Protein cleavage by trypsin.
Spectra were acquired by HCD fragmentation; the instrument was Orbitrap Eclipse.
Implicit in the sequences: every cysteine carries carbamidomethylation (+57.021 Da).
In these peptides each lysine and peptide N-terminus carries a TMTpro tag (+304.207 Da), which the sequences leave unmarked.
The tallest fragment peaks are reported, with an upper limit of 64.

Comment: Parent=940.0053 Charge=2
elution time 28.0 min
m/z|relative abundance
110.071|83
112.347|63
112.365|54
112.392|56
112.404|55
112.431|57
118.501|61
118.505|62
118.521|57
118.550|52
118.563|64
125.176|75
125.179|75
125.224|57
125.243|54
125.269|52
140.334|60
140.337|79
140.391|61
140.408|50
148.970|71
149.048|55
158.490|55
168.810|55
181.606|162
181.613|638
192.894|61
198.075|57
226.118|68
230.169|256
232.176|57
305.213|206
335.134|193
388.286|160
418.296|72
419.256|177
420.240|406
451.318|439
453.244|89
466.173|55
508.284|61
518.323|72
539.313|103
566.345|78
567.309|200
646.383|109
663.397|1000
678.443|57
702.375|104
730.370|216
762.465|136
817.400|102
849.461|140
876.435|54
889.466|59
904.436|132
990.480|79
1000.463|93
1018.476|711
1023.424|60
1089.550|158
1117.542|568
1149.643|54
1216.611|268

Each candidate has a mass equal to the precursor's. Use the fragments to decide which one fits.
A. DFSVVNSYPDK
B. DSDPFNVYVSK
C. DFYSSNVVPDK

C. Looking at matched b and y ions, we get 6 for A, 2 for B and 13 for C.

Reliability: confident, 99%
What each peak is: cleaved tag (305.213); b1+ (420.240); y1+ (451.318); a2+ (539.313); y2+ (566.345); b2+ (567.309); y3+ (663.397); a3+ (702.375); b3+ (730.370); y4+ (762.465); b4+ (817.400); a5+ (876.435); b5+ (904.436); a6+ (990.480); b6-H2O+ (1000.463); b6+ (1018.476); a7+ (1089.550); b7+ (1117.542); y8+ (1149.643); b8+ (1216.611)